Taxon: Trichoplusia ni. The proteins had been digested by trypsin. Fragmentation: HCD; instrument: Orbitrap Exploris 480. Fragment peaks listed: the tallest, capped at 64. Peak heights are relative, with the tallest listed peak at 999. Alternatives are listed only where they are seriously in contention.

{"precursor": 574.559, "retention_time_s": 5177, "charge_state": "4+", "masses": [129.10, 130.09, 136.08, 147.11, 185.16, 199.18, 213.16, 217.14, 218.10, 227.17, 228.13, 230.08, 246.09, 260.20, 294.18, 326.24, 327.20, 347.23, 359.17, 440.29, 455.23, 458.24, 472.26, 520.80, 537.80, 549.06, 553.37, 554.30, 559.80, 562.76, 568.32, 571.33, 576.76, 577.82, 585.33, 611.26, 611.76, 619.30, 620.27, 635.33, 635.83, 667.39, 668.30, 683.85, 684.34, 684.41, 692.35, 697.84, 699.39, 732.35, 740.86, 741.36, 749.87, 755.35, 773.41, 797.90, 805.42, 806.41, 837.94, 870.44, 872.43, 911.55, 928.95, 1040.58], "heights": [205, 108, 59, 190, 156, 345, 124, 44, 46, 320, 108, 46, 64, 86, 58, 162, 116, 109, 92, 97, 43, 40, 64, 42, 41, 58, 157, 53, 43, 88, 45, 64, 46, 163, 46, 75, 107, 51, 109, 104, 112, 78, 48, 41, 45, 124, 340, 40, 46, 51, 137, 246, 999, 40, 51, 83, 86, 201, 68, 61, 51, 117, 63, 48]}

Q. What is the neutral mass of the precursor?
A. 2294.207 Da, from (m/z − 1.00728) × 4.

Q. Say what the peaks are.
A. 147.11 -> y1 +K | 260.20 -> y2 +I | 347.23 -> y3 +S | 585.33 -> y5 +TH | 911.55 -> y8 +GIR | 1040.58 -> y9 +E | 520.80 -> y9^2 | 577.82 -> y10^2 +N | 635.33 -> y11^2 +D | 692.35 -> y12^2 +N | 749.87 -> y13^2 +D | 806.41 -> y14^2 +I | 928.95 -> y16^2 +NM | 227.17 -> b2 +LL | 326.24 -> b3 +V | 553.37 -> b5 +LN | 684.41 -> b6 +M | 129.10 -> y1-18 | 130.09 -> y1-17 | 683.85 -> y12-17^2 | 740.86 -> y13-18^2 | 741.36 -> y13-17^2 | 797.90 -> y14-17^2 | 667.39 -> b6-17 | 199.18 -> a2 | 185.16 -> int. LV-28 | 213.16 -> int. LV | 218.10 -> int. NM-28 | 228.13 -> int. LN | 230.08 -> int. DN | 246.09 -> int. NM | 327.20 -> int. VLN | 359.17 -> int. LNM | 440.29 -> int. LVLN | 458.24 -> int. VLNM | 472.26 -> int. LNMI | 635.83 -> y11^2 13C

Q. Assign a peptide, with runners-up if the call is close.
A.
1. LLVLNMIDNDNEGIRTHSIK, 0.99

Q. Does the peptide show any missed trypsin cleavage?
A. 1 missed, following R15.

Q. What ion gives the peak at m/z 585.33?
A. m/z 585.33 is assigned as y5, that is, the last 5 residues (THSIK), charge 1+.